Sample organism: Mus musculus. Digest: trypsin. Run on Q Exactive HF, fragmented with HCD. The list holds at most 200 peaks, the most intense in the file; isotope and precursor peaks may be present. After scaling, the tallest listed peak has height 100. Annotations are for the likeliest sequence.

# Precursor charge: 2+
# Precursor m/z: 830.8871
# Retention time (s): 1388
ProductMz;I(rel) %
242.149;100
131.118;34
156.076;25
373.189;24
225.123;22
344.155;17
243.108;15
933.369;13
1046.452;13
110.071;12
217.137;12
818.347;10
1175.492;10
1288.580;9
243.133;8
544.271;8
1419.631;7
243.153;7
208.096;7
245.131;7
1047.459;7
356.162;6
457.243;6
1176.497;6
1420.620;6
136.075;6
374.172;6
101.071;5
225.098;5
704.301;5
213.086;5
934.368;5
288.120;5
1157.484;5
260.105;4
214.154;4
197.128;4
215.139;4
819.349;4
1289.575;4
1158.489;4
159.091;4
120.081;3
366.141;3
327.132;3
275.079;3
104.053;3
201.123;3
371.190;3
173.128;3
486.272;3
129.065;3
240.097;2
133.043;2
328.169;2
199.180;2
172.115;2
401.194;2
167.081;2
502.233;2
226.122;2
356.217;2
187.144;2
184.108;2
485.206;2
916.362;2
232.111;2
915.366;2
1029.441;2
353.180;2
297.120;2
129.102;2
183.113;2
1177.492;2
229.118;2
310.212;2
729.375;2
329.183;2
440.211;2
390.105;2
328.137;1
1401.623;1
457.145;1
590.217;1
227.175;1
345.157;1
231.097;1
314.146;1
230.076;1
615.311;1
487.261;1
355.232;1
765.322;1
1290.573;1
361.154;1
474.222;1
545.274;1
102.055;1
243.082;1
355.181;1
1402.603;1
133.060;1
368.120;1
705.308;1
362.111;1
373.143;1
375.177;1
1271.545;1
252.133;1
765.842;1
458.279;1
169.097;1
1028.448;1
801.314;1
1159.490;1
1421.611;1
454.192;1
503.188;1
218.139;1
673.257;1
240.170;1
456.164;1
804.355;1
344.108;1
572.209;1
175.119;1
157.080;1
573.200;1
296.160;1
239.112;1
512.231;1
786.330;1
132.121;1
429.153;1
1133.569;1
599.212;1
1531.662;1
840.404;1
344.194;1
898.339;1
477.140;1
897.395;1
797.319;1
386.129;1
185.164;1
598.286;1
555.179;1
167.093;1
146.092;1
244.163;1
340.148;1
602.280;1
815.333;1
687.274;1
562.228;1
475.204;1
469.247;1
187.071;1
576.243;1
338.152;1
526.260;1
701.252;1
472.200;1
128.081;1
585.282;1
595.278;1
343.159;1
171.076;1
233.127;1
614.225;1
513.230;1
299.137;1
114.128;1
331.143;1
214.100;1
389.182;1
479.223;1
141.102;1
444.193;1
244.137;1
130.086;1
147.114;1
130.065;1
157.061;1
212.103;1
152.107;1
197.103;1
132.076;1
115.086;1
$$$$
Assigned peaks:
ion	m/z
y(1) +H	156.08
y(2) +S	243.11
y(3) +T	344.16
y(4) +L	457.24
y(5) +S	544.27
y(6) +C(+57.02)	704.30
y(7) +N	818.35
y(8) +D	933.37
y(9) +L	1046.45
y(10) +E	1175.49
y(11) +L	1288.58
y(12) +M	1419.63
b(2) +LQ	242.15
b(3) +M	373.19
b(4) +L	486.27
b(5) +E	615.31
y(2)-H2O	225.10
y(5)-H2O	526.26
y(7)-NH3	801.31
y(8)-H2O	915.37
y(9)-H2O	1028.45
y(10)-H2O	1157.48
y(11)-NH3	1271.55
y(12)-NH3	1402.60
b(2)-NH3	225.12
b(3)-H2O	355.18
b(3)-NH3	356.16
b(4)-NH3	469.25
b(5)-NH3	598.29
b(12)-NH3	1401.62
a(2)	214.15
a(4)	458.28
SL-CO internal	173.13
SL-H2O internal	183.11
LT-CO internal	187.14
LT-H2O internal	197.13
SL internal	201.12
LT internal	215.14
ML-CO internal	217.14
LD internal	229.12
DN internal	230.08
QM-CO internal	232.11
LE internal	243.13
ML internal	245.13
QM internal	260.11
NC(+57.02) internal	275.08
LDN internal	343.16
LEL internal	356.22
C(+57.02)SL internal	361.15
NC(+57.02)S internal	362.11
MLE internal	374.17
DNC(+57.02) internal	390.11
ELDN internal	472.20
DNC(+57.02)S internal	477.14
QMLE internal	502.23
LDNC(+57.02) internal	503.19
Q immonium	101.07
E immonium	102.06
M immonium	104.05
H immonium	110.07
C(cam) immonium	133.04
y(1) iso1	157.08
ML-CO internal iso1	218.14
LE internal iso1	244.14
y(3) iso1	345.16
MLE internal iso1	375.18
y(5) iso1	545.27
y(6) iso1	705.31
y(7) iso1	819.35
y(8)-H2O iso1	916.36
y(8) iso1	934.37
y(9) iso1	1047.46
y(10)-H2O iso1	1158.49
y(10)-H2O iso2	1159.49
y(10) iso1	1176.50
y(10) iso2	1177.49
y(11) iso1	1289.58
y(11) iso2	1290.57
Rank 1: LQMLELDNC(+57.02)SLTSH
Confidence: very high, 99%
Modifications: carbamidomethylation on C9
Theoretical neutral mass: 1659.7596 Da
Precursor error: +0.0 ppm
Share of listed intensity explained: 71%
Cleavages seen: 12 of 13
Protein match: NACHT, LRR and PYD domains-containing protein 3 (Nlrp3, Q8R4B8)
Position in protein: 940-953
Protein's organism: Mus musculus
Neutral mass: 1659.760 Da
Cleavage: one end was not made by the enzyme
Order not fixed by the main ion series: L1-Q2